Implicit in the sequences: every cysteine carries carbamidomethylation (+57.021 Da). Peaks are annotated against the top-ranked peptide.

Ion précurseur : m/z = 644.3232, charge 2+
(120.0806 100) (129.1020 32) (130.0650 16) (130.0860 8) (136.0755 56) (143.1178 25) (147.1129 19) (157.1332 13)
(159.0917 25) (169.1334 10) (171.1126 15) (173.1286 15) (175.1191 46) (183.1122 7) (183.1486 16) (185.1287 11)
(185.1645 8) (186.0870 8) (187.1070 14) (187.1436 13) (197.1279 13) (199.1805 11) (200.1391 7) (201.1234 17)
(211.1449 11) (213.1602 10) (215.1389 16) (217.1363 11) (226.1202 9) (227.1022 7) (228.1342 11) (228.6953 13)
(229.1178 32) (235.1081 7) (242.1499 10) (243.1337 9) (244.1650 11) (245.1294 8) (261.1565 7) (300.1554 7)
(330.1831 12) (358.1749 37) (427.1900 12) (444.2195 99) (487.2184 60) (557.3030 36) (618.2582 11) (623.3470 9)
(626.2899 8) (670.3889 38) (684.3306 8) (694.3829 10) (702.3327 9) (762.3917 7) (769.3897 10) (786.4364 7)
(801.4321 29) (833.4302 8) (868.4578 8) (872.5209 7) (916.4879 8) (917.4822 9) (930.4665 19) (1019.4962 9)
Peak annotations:
imm F 120.0806
y(1) 175.1191
internal LP-CO 183.1486
internal VE-CO 201.1234
internal LP 211.1449
internal ML-CO 217.1363
internal VE 229.1178
internal ML 245.1294
a(3) 330.1831
b(3) 358.1749
y(4)-NH3 427.1900
y(4) 444.2195
b(4) 487.2184
y(5) 557.3030
b(5) 618.2582
y(6) 670.3889
y(7) 801.4321
y(8) 930.4665
Candidate peptides:
1. [Gln->pyro-Glu]-QFVEMLLPGDR	high, 99%
Mods: cyclisation to pyroglutamate on the N-terminus
Formula: C58H90N14O17S
Precursor mass error: -0.8 ppm
Explained intensity: 51%
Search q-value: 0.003
Residues whose order the peaks leave open: Q1-V3, P8-D10

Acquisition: The protein sample was treated with trypsin for digestion. Mass spectrometer Q Exactive HF, fragmentation HCD.